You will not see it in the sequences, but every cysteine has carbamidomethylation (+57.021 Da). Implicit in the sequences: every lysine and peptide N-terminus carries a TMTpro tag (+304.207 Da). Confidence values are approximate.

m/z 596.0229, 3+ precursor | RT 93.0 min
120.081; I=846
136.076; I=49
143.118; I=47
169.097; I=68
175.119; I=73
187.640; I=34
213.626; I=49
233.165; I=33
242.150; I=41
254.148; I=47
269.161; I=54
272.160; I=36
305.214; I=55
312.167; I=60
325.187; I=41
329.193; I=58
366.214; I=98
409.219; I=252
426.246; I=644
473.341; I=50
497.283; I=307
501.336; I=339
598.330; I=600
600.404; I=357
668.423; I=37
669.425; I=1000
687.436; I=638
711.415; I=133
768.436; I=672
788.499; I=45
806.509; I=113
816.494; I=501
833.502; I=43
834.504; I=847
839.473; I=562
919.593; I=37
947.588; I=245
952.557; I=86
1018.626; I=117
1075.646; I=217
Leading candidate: PVVSFIAGITAPPGR
Posterior probability: 99%
Could also be: none in contention
Share of listed intensity explained: 95%
Bonds covered: 12 of 14
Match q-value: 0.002
Measured neutral mass: 1785.047 Da
Fragment matches:
175.12	y_1
329.19	y_3
426.25	y_4
213.63	y_4++
497.28	y_5
598.33	y_6
711.42	y_7
768.44	y_8
839.47	y_9
952.56	y_10
501.34	b_2
600.40	b_3
687.44	b_4
834.50	b_5
947.59	b_6
1018.63	b_7
1075.65	b_8
312.17	y_3-NH3
409.22	y_4-NH3
669.43	b_4-H2O
816.49	b_5-H2O
473.34	a_2
806.51	a_5
919.59	a_6
169.10	AP internal
242.15	IAG internal
254.15	GIT-H2O internal
272.16	GIT internal
120.08	imm F
305.21	tag ion

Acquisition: Taxon: Rattus norvegicus. Sample conditions: material: hippocampus; time: aged (70 weeks old at start); tmt mix: ethanol gavage and water gavage rats; fraction: 9. Digestion enzyme: trypsin. The data come from Q Exactive HF.